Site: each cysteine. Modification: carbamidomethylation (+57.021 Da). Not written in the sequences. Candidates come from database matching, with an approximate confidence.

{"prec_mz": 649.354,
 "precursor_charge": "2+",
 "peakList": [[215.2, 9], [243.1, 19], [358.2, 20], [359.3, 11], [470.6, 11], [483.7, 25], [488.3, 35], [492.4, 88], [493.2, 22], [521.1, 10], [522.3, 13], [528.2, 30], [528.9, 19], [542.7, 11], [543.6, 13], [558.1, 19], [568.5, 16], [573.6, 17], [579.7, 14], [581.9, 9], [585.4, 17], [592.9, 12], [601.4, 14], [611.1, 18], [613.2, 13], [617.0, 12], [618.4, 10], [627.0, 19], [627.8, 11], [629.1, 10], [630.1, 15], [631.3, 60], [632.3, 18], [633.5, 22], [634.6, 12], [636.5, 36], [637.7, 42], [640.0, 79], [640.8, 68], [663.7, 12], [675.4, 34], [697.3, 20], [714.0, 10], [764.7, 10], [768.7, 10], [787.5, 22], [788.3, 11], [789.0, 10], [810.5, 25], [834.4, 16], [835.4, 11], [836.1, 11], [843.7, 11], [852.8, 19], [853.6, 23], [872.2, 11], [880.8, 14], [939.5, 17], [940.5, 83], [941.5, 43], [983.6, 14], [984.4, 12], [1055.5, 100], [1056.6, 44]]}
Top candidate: IEDPELLEAIR, 99%
Mods: none | Formula: C57H96N14O20 | Monoisotopic mass: 1296.6925 Da | Explained intensity: 37% | Cleavages seen: 6 of 10 | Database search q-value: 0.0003 | Organism: Ceratopteris richardii | Measured neutral mass: 1296.693 Da
Peak identities: y4 at 488.3, y5 at 601.4, y8 at 940.5, y9 at 1055.5, y9 2+ at 528.2, y10 2+ at 592.9, b2 at 243.1, b3 at 358.2, b6 at 697.3, b7 at 810.5, b8 at 939.5, a2 at 215.2, precursor-H2O 2+ at 640.0, y8 13C at 941.5, y9 13C at 1056.6

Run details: The origin of the sample is Ceratopteris richardii. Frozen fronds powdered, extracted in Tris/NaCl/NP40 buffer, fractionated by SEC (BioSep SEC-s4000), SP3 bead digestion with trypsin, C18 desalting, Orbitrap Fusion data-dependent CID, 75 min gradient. Experimental condition: run type: fraction series; material: frond extract; extract: native extract, size exclusion chromatography. Protein digestion was performed with trypsin. The instrument used was Orbitrap Fusion. Low-resolution MS/MS; allow 0.5 m/z on fragment masses.